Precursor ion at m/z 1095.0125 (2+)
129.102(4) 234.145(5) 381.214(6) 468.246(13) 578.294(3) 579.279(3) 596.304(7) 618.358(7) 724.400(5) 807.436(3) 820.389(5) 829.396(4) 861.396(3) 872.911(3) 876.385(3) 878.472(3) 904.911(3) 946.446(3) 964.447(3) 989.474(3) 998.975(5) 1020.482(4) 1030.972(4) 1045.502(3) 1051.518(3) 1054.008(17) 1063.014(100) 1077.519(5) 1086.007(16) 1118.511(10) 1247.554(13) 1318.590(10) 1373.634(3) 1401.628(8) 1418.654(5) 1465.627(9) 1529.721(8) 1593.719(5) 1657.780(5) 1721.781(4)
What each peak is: {"y2 +SK": 234.145, "y3 +F": 381.214, "y4 +S": 468.246, "y5 +Q": 596.304, "y6 +K": 724.400, "b7": 876.385, "b8 +L": 989.474, "b9 +E": 1118.511, "b10 +E": 1247.554, "b11 +A": 1318.590, "b12 +M(+15.99)": 1465.627, "b13 +K": 1593.719, "b14 +Q": 1721.781, "b14^2+": 861.396, "b15^2+ +S": 904.911, "y1-18": 129.102, "y5-18": 578.294, "y5-17": 579.279, "y7-64": 807.436, "y8-64": 878.472, "b12-64": 1401.628, "b13-64": 1529.721, "b14-64": 1657.780, "precursor-64^2+": 1063.014, "precursor-18^2+": 1086.007}
Proposed peptides:
1. EFNEAERLEEAM(+15.99)KQSFSK | 99%
Elemental formula: C93H145N25O34S

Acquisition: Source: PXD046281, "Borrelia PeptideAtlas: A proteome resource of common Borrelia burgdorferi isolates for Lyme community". The sample analysed here came from Borreliella burgdorferi.